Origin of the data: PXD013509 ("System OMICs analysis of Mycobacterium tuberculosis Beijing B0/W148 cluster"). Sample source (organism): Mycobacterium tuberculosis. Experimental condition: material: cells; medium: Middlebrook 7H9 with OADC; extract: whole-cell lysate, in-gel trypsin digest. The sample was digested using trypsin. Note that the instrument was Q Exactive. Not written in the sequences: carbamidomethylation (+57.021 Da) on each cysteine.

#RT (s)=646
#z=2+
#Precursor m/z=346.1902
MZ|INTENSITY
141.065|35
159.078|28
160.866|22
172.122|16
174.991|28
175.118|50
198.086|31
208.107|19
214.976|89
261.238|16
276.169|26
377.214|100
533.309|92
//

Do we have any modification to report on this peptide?
Negative.

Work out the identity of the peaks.
y3: 377.214
y5: 533.309
y1: 175.118
b2-H2O: 141.065
b3-H2O: 198.086
b2: 159.078
y2: 276.169

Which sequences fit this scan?
GTGVTTR 98%

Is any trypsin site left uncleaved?
No, none.